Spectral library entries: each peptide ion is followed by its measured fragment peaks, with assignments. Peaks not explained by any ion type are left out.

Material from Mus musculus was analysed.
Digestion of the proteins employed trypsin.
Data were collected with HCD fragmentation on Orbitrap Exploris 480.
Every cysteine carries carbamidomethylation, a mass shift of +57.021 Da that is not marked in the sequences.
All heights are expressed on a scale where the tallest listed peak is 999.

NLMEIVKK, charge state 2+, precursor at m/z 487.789
129.102		666 = y1-H2O
130.086		196 = y1-NH3
147.113		316 = y1
200.139		999 = a2
228.134		219 = b2
257.196		50 = y2-H2O
275.207		242 = y2
374.174		297 = LME internal
374.273		114 = y3
473.241		64 = MEIV internal
598.392		62 = y5-H2O
616.403		223 = y5
700.362		147 = b6
747.442		556 = y6
Probability: 99%